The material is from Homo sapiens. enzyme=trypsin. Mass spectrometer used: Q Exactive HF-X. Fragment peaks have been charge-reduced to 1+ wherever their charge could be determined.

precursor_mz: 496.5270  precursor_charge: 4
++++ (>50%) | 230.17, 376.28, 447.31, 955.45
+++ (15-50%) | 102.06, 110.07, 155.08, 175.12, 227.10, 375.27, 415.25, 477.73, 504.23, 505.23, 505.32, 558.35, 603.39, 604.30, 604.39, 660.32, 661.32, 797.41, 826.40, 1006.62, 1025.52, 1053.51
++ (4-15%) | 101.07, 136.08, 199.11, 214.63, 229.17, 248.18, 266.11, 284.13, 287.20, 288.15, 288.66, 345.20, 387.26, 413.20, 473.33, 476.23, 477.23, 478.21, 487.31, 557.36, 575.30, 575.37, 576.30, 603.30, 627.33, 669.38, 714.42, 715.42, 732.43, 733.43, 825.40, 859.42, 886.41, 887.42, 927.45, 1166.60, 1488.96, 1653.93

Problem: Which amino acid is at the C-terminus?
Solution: Lysine, i.e. K.

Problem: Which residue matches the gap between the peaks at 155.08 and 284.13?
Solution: It works out to 129.05, which fits glutamate (E) (residue mass 129.04).

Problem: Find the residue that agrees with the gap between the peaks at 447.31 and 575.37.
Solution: A difference of 128.06 is observed; it matches glutamine (Q), residue mass 128.06.

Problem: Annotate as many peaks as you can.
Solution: 376.28 y1, 447.31 y2, 575.37 y3, 155.08 b2, 284.13 b3, 478.21 b5, 825.40 b8, 413.20 b8^2, 477.73 b9^2, 1053.51 b10, 1166.60 b11, 557.36 y3-H2O, 558.35 y3-NH3, 266.11 b3-H2O, 797.41 a8, 1025.52 a10, 101.07 imm Q, 102.06 imm E, 110.07 imm H, 230.17 whole tag

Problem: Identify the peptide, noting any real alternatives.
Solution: GPEGHPLHEVLLEQAK(+229.16) (prob. 99%)

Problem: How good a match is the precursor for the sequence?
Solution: Error 0.0 ppm vs. calculated m/z 496.5270.

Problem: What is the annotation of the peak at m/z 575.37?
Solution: The peak at m/z 575.37 is the ion y3, which here means the last 3 residues (QAK), charge 1+.